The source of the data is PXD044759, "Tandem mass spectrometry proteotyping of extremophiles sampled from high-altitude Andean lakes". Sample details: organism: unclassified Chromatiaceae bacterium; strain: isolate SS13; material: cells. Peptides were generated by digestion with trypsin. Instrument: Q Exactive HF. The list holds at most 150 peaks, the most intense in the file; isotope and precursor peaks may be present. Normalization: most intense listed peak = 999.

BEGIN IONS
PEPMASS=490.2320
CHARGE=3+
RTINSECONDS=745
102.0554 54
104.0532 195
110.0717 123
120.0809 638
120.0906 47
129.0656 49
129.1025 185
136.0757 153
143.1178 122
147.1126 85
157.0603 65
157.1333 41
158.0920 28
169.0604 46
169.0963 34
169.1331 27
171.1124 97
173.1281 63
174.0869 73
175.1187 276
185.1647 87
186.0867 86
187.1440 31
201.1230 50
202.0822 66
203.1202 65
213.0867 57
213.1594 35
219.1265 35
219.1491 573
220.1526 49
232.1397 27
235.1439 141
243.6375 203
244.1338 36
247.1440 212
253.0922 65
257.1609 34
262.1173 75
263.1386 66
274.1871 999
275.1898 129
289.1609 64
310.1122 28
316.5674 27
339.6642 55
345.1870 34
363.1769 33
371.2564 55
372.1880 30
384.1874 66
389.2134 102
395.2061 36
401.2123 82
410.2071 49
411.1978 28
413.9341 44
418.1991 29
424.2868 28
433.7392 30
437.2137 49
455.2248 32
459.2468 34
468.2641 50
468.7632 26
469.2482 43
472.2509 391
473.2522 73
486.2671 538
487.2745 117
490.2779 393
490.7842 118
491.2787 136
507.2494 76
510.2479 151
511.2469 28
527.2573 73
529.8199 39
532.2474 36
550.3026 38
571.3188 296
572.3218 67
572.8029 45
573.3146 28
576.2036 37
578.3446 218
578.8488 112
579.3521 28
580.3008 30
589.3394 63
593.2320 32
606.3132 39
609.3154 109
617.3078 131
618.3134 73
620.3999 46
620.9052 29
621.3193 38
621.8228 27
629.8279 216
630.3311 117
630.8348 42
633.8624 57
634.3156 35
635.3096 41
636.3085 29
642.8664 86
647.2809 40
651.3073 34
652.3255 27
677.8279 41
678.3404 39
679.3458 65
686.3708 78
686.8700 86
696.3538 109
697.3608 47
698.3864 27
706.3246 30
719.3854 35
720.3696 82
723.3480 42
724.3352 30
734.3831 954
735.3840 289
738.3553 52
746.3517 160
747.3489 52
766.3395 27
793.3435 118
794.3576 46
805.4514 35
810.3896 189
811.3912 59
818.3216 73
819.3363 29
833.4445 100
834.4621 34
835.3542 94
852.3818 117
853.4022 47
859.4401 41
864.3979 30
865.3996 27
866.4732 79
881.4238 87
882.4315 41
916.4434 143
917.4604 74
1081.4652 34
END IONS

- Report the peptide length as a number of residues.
  It contains 13 residues.

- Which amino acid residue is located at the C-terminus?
  Arginine, symbol R.

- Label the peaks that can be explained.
  175.1187 -> y1 +R, 274.1871 -> y2 +V, 389.2134 -> y3 +D, 486.2671 -> y4 +P, 243.6375 -> y4(2+), 617.3078 -> y5 +M, 746.3517 -> y6 +E, 859.4401 -> y7 +I, 916.4434 -> y8 +G, 527.2573 -> y9(2+) +H, 634.3156 -> y11(2+) +VD, 677.8279 -> y12(2+) +S, 202.0822 -> b2 +NS, 723.3480 -> b7, 852.3818 -> b8 +E, 158.0920 -> y1-NH3, 257.1609 -> y2-NH3, 372.1880 -> y3-NH3, 468.2641 -> y4-H2O, 469.2482 -> y4-NH3, 593.2320 -> b6-NH3, 706.3246 -> b7-NH3, 835.3542 -> b8-NH3, 174.0869 -> a2, 310.1122 -> int. DHG, 437.2137 -> int. HGIE, 102.0554 -> imm. E, 104.0532 -> imm. M, 110.0717 -> imm. H, 275.1898 -> y2 M+1, 487.2745 -> y4 M+1, 618.3134 -> y5 M+1, 747.3489 -> y6 M+1

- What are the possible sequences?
  NSVDHGIEMPDVR (0.99)

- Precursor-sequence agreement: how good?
  Calculated m/z 490.2332 implies an error of -2.4 ppm.

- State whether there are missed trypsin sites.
  Zero.

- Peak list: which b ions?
  b2, b7 and b8.

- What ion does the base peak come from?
  Peak m/z 274.1871 -> y2: the last 2 residues (VR), charge 1+.